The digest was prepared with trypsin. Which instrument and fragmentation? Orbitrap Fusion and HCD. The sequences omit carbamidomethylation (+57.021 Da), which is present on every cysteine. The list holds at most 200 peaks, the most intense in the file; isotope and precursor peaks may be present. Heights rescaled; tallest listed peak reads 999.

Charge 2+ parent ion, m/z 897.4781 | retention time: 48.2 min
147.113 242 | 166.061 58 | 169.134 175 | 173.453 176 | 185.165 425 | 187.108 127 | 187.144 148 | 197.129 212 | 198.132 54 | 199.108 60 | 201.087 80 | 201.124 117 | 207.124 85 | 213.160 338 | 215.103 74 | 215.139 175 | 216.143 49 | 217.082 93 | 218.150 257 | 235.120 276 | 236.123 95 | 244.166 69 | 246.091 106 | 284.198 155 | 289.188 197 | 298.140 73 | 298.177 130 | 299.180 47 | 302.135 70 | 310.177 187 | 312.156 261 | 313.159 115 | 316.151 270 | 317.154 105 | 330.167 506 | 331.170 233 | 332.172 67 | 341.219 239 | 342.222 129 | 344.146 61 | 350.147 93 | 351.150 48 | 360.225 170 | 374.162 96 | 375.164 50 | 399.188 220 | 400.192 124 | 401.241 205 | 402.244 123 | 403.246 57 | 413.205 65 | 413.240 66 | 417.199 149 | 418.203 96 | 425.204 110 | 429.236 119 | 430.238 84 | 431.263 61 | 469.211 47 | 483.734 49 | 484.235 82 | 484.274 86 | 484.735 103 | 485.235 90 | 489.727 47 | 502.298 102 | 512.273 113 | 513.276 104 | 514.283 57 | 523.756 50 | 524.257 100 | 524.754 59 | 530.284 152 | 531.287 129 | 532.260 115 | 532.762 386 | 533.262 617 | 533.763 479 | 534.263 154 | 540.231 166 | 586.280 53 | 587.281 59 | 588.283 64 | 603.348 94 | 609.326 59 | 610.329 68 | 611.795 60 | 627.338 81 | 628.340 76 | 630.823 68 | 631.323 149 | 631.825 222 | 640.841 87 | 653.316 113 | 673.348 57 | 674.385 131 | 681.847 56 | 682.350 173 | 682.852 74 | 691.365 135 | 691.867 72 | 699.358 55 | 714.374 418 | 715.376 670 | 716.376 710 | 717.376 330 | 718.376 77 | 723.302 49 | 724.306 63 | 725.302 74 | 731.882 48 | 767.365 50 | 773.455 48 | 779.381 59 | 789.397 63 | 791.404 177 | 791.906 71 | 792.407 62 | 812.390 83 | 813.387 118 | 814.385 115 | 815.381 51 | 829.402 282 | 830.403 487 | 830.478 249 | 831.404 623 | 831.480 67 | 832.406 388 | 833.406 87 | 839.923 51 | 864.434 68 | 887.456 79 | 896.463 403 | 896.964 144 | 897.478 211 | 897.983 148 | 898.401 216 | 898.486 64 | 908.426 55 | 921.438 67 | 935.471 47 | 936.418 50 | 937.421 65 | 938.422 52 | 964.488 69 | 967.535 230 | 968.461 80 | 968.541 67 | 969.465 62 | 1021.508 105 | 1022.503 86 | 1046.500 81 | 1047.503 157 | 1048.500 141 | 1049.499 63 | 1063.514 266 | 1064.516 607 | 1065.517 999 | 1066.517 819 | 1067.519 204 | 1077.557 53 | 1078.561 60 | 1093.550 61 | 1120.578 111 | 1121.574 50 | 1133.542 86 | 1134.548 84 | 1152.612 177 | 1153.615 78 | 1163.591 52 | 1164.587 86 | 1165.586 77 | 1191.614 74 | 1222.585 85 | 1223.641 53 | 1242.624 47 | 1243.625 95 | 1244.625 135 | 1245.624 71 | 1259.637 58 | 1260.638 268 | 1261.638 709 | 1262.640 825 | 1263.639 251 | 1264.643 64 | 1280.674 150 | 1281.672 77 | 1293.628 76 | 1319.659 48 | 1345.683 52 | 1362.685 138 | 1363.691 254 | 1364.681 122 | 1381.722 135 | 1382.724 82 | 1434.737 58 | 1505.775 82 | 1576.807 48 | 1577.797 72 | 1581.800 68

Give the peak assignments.
185.17 a2+
213.16 b2+
218.15 y2+
1363.69 b15+
830.48 y10+
147.11 y1+
967.54 y11+
897.48 precursor++
289.19 y3+
791.40 y18++
1152.61 y13+
682.35 b15++
360.23 y4+
284.20 b3+
1280.67 y15+
897.98 precursor++ M+1
691.37 y16++
1381.72 y16+
674.39 y8+
201.12 y2-NH3+
1120.58 b12+
1021.51 b11+
502.30 y6+
603.35 y7+
640.84 y15++
1022.50 b11+ M+1
484.27 y11++
1382.72 y16+ M+1
1505.78 b17+
1153.62 y13+ M+1
1281.67 y15+ M+1
682.85 b15++ M+1
1191.61 b13+
1577.80 b18+ M+1
691.87 y16++ M+1
791.91 y18++ M+1
302.14 internal AET
964.49 b10+
1581.80 y18+
968.54 y11+ M+1
831.48 y10+ M+1
413.24 b4+
898.49 precursor++ M+2
792.41 y18++ M+2
431.26 y5+
1078.56 y12-NH3+
1434.74 b16+
673.35 b15-H2O++
1223.64 y14+
1345.68 b15-H2O+
1121.57 b12+ M+1
1576.81 b18+
773.46 y9+

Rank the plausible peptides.
VIAETGAGQHGVATAAAAAK 99%

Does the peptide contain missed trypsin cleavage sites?
No missed cleavages.

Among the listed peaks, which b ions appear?
b2, b3, b4, b10, b11, b12, b13, b15, b16, b17 and b18.